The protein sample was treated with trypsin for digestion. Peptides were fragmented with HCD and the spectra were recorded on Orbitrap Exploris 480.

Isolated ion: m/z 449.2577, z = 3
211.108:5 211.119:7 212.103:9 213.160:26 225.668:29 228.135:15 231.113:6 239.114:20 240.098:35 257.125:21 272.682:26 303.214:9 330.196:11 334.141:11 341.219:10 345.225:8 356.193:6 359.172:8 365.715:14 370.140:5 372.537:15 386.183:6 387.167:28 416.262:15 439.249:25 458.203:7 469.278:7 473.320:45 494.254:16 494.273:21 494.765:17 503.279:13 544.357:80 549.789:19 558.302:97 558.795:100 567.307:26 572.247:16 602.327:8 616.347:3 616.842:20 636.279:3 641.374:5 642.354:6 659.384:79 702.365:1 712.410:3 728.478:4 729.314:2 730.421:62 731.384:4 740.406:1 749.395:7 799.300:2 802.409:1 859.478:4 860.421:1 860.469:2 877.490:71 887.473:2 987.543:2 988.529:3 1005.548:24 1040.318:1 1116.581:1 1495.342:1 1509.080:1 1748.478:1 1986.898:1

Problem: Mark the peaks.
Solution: y2 303.214; y4 473.320; y5 544.357; y5++ 272.682; y6 659.384; y6++ 330.196; y7 730.421; y7++ 365.715; y8 877.490; y8++ 439.249; y9 1005.548; y9++ 503.279; y10++ 567.307; y11++ 616.842; b2 213.160; b3 341.219; b4 469.278; b5 616.347; b7 802.409; y6-H2O 641.374; y6-NH3 642.354; y7-H2O 712.410; y8-H2O 859.478; y8-NH3 860.469; y9-H2O 987.543; y9-NH3 988.529; y9-H2O++ 494.273; y9-NH3++ 494.765; y10-NH3 1116.581; y10-H2O++ 558.302; y10-NH3++ 558.795; internal VQ 228.135; internal QQ 257.125; internal FAD 334.141; internal VQQ 356.193

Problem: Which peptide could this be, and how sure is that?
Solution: LVQQFADAGIRK
Estimated confidence: high

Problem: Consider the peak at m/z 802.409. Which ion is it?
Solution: It is b7 at m/z 802.409: the first 7 residues (LVQQFAD), charge 1+.

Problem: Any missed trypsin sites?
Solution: 1 (after R11).

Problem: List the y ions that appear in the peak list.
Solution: y2, y4, y5, y6, y7, y8, y9, y10 and y11.

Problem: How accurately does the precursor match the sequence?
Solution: By calculation the m/z is 449.2577, which means an error of -0.1 ppm.